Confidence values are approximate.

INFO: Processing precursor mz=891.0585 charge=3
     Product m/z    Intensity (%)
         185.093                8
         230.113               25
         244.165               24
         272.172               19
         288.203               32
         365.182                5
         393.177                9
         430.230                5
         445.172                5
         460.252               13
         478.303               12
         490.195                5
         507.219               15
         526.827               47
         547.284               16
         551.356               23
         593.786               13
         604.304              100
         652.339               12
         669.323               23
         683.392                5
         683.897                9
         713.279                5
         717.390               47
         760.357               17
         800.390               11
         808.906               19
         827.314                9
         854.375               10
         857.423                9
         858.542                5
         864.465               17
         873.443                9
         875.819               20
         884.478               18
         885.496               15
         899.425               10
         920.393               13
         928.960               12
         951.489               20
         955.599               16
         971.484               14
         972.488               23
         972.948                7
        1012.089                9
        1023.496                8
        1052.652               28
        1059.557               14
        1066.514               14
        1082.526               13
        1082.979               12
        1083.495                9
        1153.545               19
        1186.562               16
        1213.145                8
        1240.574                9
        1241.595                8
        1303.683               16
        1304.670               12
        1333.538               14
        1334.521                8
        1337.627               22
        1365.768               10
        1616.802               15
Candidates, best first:
- SAAYNPSYYSDNPSSDSFLGSGDLR via the M+1 peak [probable, 85%]
- anything else [unlikely, 15%]
Modifications: none
Theoretical neutral mass: 2669.1518 Da
Share of listed intensity explained: 42%
Backbone bonds with an ion: 15 of 24
Protein match: Sentrin-specific protease 1 (SENP1, Q9P0U3)
Protein positions: 64-88
Observed mass: 2670.154 Da (M+1 peak)
Residues whose order the peaks leave open: S1-A3, P6-Y8, Y9-N12, G22-D23, L24-R25
Fragment matches: int(PS) 185.09, b3 230.11, y2 288.20, a4 365.18, b4 393.18, y4 460.25, b5-17 490.20, b5 507.22, y5 547.28, y6 604.30, y13(2+) 669.32, int(PSYYSD) 713.28, y7 717.39, b8 854.38, y8 864.47, y9 951.49, y10 1066.51, y11 1153.55, y12 1240.57, b12 1333.54, y13 1337.63

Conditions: The sample analysed here came from Homo sapiens. Experimental condition: strain: U2OS; treatment: hydroxyurea; time: 24 h; extract: His10-SUMO-2 conjugate purification (denaturing). Enzyme: trypsin. Fragmented by HCD.